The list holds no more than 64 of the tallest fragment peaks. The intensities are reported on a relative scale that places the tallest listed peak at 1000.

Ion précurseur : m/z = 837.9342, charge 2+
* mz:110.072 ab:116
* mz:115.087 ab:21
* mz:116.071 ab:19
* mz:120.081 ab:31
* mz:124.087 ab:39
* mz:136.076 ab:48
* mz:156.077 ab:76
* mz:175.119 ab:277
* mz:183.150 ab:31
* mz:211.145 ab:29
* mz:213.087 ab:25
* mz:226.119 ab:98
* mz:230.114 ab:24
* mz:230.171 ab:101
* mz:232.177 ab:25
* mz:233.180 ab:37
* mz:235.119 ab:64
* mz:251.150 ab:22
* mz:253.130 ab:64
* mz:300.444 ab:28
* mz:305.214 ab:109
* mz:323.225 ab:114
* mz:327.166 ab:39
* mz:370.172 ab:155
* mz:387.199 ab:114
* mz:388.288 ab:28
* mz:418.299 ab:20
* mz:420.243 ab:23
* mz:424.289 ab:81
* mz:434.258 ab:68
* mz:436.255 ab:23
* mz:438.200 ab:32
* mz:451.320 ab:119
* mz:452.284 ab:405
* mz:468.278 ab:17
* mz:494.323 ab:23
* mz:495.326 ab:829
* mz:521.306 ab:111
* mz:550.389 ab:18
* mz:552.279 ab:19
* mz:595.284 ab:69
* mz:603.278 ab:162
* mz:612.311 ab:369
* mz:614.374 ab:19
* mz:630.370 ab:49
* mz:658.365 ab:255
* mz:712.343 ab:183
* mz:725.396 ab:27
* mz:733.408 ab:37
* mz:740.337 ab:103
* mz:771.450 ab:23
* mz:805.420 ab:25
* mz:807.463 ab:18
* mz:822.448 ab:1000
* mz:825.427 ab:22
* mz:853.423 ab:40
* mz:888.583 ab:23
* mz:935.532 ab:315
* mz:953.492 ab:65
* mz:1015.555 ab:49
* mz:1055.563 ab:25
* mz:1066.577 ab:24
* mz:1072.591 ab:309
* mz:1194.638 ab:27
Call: [TMTpro]-FC[Trioxidation]HLPIPQPDR
Assignment confidence: 90%
Chemical formula: C68[13C]7H116N18[15N]2O21S; Calculated mass: 1673.8520 Da; Backbone bonds with an ion: 8 of 10; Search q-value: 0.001; Protein match: Latent-transforming growth factor beta-binding protein 2 (LTBP2, Q14767); Residues: 426-436; Organism: Homo sapiens; Order taken from the database: P7-Q8, P9-D10
Peak labels: 175.12 [y1+], 387.20 [y3+], 612.31 [y5+], 725.40 [y6+], 822.45 [y7+], 935.53 [y8+], 1072.59 [y9+], 452.28 [b1+], 603.28 [b2+], 740.34 [b3+], 853.42 [b4+], 370.17 [y3-NH3+], 595.28 [y5-NH3+], 805.42 [y7-NH3+], 1055.56 [y9-NH3+], 424.29 [a1+], 712.34 [a3+], 825.43 [a4+], 183.15 [int LP-CO], 211.15 [int LP], 213.09 [int PD], 226.12 [int PQ], 251.15 [int HL], 436.26 [int PIPQ], 438.20 [int PQPD], 110.07 [Imm-H], 120.08 [Imm-F], 305.21 [intact tag]

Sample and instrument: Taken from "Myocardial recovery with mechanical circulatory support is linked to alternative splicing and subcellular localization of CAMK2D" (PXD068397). The sample is from Homo sapiens. Protease used: trypsin. MS/MS acquired on Q Exactive HF-X. Where isotope peaks gave a fragment's charge, it was converted to its singly charged m/z.